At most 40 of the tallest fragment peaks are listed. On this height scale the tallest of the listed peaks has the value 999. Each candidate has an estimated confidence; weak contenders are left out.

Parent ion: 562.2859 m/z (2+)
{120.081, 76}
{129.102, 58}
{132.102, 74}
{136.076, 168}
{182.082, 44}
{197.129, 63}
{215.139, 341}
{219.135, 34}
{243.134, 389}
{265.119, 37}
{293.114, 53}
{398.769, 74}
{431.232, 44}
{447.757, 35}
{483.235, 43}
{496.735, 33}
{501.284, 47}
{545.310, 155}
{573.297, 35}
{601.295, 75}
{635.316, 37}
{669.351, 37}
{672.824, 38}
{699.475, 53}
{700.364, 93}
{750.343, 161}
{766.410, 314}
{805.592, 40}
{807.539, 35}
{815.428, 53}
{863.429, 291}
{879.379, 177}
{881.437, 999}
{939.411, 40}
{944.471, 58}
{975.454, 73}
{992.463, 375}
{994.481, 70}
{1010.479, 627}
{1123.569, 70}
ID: IEDSRVYEL
How sure: confident
Monoisotopic mass: 1122.5557 Da; Bond coverage: 7 of 8; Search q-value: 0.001; Protein match: Microprocessor complex subunit DGCR8 (DGCR8, Q8WYQ5); Residues: 603-611; Organism: Homo sapiens; Stretches of unproven order: S4-R5
What each peak is:
{120.081, 76} n/a
{129.102, 58} n/a
{132.102, 74} y1
{136.076, 168} Y immonium
{182.082, 44} n/a
{197.129, 63} n/a
{215.139, 341} a2
{219.135, 34} n/a
{243.134, 389} b2
{265.119, 37} internal YE-CO
{293.114, 53} internal YE
{398.769, 74} n/a
{431.232, 44} n/a
{447.757, 35} n/a
{483.235, 43} n/a
{496.735, 33} b8²⁺
{501.284, 47} n/a
{545.310, 155} n/a
{573.297, 35} a5
{601.295, 75} b5
{635.316, 37} n/a
{669.351, 37} n/a
{672.824, 38} n/a
{699.475, 53} n/a
{700.364, 93} b6
{750.343, 161} n/a
{766.410, 314} y6
{805.592, 40} n/a
{807.539, 35} n/a
{815.428, 53} n/a
{863.429, 291} b7
{879.379, 177} n/a
{881.437, 999} y7
{939.411, 40} n/a
{944.471, 58} n/a
{975.454, 73} n/a
{992.463, 375} b8
{994.481, 70} n/a
{1010.479, 627} y8
{1123.569, 70} precursor

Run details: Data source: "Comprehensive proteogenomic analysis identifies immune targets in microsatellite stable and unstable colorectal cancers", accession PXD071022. Species sampled: Homo sapiens. Sample conditions: material: primary tumor tissue (colon); clinical group: colorectal adenocarcinoma; extract: HLA class I peptides (W6/32 immunoprecipitation). The samples were not digested with a protease. Note that the instrument was Orbitrap Ascend.